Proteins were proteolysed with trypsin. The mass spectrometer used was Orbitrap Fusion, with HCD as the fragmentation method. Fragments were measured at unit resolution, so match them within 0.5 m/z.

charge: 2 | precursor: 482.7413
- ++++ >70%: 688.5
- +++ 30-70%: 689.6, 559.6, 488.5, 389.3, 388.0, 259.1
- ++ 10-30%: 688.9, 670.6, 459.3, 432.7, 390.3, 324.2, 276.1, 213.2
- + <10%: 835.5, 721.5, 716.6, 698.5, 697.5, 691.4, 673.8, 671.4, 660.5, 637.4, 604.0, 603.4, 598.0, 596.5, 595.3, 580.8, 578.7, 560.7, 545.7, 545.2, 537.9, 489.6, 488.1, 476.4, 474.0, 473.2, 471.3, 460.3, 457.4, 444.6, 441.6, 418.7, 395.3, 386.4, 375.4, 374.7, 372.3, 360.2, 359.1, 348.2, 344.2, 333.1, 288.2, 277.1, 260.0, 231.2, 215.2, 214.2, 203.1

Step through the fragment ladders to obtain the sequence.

For precursor m/z 482.7413 and charge 2+: neutral mass 963.468 Da.

y ladder from the C-terminus, baseline water + proton = 19.018:
y2 276.1: +257.1 = possibly A + W, or E + K/Q, or R + T
y3 389.3: +113.2 = L/I
y4 488.5: +99.2 = V
y5 559.6: +71.1 = A
y6 688.5: +128.9 = E
y7 835.5: +147.0 = a gap consistent with F, or M(+15.99)
Going from the last y ion to the whole peptide (MH+): 129.0 = E

What the steps support is E[gap 147.0]EAVL[gap 257.1]; they leave the rest open. L is written for L/I.

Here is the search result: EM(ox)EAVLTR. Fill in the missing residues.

147.0: M(ox), 147.035 by calculation
257.1: TR, 257.149 by calculation
Its calculated mass is 963.470 Da, and the precursor gives 963.468.

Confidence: high
Peak identities:
688.5,y6
389.3,y3
559.6,y5
259.1,b2-H2O
488.5,y4
388.0,b3-H2O
459.3,b4-H2O
670.6,y6-H2O
276.1,y2
390.3,y3 M+1
560.7,y5 M+1
489.6,y4 M+1
460.3,b4-H2O M+1
372.3,y3-NH3
835.5,y7